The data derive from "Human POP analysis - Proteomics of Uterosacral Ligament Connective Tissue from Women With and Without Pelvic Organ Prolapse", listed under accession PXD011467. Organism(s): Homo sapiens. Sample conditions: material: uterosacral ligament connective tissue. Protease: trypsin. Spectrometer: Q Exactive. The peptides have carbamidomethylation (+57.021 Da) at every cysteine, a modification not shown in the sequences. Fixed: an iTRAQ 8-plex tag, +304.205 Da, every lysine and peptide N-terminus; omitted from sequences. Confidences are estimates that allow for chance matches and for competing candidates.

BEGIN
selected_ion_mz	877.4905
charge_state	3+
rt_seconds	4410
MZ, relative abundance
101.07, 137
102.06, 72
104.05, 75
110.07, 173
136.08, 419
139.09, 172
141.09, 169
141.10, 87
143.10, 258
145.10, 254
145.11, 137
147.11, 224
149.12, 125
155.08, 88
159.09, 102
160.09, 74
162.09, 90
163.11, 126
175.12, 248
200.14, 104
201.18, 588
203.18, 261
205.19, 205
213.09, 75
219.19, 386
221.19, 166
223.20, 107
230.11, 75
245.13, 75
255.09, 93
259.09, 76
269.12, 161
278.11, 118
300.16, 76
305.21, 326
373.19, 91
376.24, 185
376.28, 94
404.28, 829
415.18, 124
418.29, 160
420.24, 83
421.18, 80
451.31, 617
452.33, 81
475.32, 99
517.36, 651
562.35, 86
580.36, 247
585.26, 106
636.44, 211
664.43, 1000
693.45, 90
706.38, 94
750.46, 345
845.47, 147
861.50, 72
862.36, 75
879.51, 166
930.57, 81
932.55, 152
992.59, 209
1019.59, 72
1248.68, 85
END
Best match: VLFPGNSTQYNILEGLEK
How sure: secure, 99%
Mass error: -3.0 ppm
Explained intensity: 54%
Bonds covered: 12 of 17
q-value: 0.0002
Species: Homo sapiens
Precursor neutral mass: 2629.450 Da
Order not fixed by the main ion series: P4-N6, T8-Q9, Y10-I12
Peak assignments: 101.07: immonium Q, 102.06: immonium E, 136.08: immonium Y, 155.08: PG internal, 230.11: TQ internal, 245.13: FP internal, 269.12: PGN internal, 278.11: YN internal, 300.16: LEG internal, 305.21: tag ion, 376.28: a1, 404.28: b1, 451.31: y1, 517.36: b2, 562.35: y2-H2O, 580.36: y2, 585.26: PGNSTQ internal, 636.44: a3, 664.43: b3, 693.45: y3, 750.46: y4, 861.50: y5-H2O, 879.51: y5, 932.55: b6, 992.59: y6, 1019.59: b7, 1248.68: b9